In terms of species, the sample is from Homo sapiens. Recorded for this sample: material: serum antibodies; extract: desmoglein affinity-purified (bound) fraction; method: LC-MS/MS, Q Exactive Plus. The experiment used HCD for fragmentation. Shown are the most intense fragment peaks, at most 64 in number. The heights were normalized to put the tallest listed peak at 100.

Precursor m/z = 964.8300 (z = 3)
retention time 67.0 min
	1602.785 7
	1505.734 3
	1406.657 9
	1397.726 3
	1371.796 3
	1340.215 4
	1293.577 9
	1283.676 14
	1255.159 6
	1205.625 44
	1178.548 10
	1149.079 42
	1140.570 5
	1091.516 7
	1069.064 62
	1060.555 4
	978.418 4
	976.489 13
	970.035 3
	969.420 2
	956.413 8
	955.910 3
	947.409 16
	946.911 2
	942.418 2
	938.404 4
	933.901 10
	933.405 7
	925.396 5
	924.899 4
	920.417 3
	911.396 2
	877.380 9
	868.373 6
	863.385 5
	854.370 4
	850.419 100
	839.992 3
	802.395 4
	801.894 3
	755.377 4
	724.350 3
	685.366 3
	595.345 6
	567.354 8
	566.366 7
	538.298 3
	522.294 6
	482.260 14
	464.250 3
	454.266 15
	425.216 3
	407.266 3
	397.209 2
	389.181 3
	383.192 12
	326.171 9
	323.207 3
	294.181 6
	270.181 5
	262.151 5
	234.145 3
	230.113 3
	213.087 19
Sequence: PDLGVLC[+57.0215]PTGC[+57.0215]QLQEALLQQERPIR via the M+1 peak (90%)
Mods: carbamidomethylation on C7 and carbamidomethylation on C11
Intensity explained: 46%
Backbone bonds with an ion: 7 of 24
From protein: Fibrinogen beta chain (FGB, P02675)
Residues: 100-124
Measured neutral mass: 2891.468 Da (M+1 peak)
Assigned peaks:
	1602.785 7 none
	1505.734 3 none
	1406.657 9 none
	1397.726 3 y(24)^2+
	1371.796 3 none
	1340.215 4 y(23)^2+
	1293.577 9 none
	1283.676 14 y(22)^2+
	1255.159 6 y(21)^2+
	1205.625 44 y(20)^2+
	1178.548 10 none
	1149.079 42 y(19)^2+
	1140.570 5 y(19)-17^2+
	1091.516 7 none
	1069.064 62 y(18)^2+
	1060.555 4 y(18)-17^2+
	978.418 4 none
	976.489 13 none
	970.035 3 none
	969.420 2 none
	956.413 8 none
	955.910 3 none
	947.409 16 none
	946.911 2 none
	942.418 2 none
	938.404 4 none
	933.901 10 none
	933.405 7 none
	925.396 5 none
	924.899 4 none
	920.417 3 none
	911.396 2 none
	877.380 9 none
	868.373 6 none
	863.385 5 none
	854.370 4 none
	850.419 100 none
	839.992 3 none
	802.395 4 none
	801.894 3 none
	755.377 4 b(7)
	724.350 3 none
	685.366 3 none
	595.345 6 b(6)
	567.354 8 a(6)
	566.366 7 none
	538.298 3 none
	522.294 6 none
	482.260 14 b(5)
	464.250 3 b(5)-18
	454.266 15 a(5)
	425.216 3 none
	407.266 3 none
	397.209 2 none
	389.181 3 none
	383.192 12 b(4)
	326.171 9 b(3)
	323.207 3 none
	294.181 6 none
	270.181 5 internal LGV
	262.151 5 none
	234.145 3 none
	230.113 3 none
	213.087 19 b(2)